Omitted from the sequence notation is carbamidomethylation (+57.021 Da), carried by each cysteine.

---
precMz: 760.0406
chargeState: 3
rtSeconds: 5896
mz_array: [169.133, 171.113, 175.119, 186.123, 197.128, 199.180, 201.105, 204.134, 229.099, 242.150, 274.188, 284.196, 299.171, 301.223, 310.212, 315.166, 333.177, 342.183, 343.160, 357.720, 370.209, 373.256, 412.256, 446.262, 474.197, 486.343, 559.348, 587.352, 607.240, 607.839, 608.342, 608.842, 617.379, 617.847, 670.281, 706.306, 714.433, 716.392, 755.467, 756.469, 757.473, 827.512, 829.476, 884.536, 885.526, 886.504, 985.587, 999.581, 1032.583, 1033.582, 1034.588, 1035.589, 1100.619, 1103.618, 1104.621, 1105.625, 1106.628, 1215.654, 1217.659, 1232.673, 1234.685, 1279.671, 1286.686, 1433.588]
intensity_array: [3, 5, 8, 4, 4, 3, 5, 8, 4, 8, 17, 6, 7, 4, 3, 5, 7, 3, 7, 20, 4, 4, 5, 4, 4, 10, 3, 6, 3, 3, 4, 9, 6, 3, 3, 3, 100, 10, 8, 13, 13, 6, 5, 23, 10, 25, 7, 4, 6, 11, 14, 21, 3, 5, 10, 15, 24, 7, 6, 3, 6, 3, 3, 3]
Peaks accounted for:
| m/z | ion |
|---|---|
| 175.119 | y1 |
| 274.188 | y2 |
| 373.256 | y3 |
| 486.343 | y4 |
| 617.379 | y5 |
| 714.433 | y6 |
| 357.720 | y6 2+ |
| 827.512 | y7 |
| 884.536 | y8 |
| 985.587 | y9 |
| 1100.619 | y10 |
| 1215.654 | y11 |
| 1286.686 | y12 |
| 607.240 | b6 |
| 706.306 | b7 |
| 343.160 | b4-H2O |
| 474.197 | b5-H2O |
| 1433.588 | b15-H2O |
| 171.113 | internal-GL |
| 201.105 | internal-PM-CO |
| 229.099 | internal-PM |
| 315.166 | internal-VQS |
| 342.183 | internal-LPM |
First choice: ASTTMDVQSAADDTGLPMLVVR, 99%
Modified residues: none
Molecular formula: C94H160N26O35S2
Calculated monoisotopic mass: 2277.0981 Da
Error: +0.8 ppm
Matched intensity: 45%
Bond coverage: 14 of 21
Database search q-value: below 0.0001
Source protein: Outer membrane protein assembly factor BamC (bamC, P0A903)
Location: 224-245
Protein's organism: Escherichia coli
Likely co-fragmented peptide: GKVPVINPNSMAALGIEVVDVR/3 at m/z 760.09, with b2 186.123, y5 587.352, y6 716.392, y7 829.476, y8 886.504, y9 999.581

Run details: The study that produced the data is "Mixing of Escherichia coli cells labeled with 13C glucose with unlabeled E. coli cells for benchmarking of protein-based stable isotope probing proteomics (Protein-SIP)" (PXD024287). The origin of the sample is Escherichia coli. Benchmark for protein-based stable isotope probing (Protein-SIP) algorithms. Escherichia coli was grown to near-complete labeling on M9 glucose in which 1% or 10% of the glucose was single-carbon (13C2) or fully labeled (13C1-6) 13C glucose, in triplicate cultures. Labeled cells were then mixed with unlabeled cells at fixed ratios (50% to 99% unlabeled) to test quantification of partial labeling. Conditions of this sample: strain: K-12; material: cell pellet; medium: M9 minimal medium with glucose. The proteins were cleaved with trypsin. Setup: Q Exactive Plus, HCD.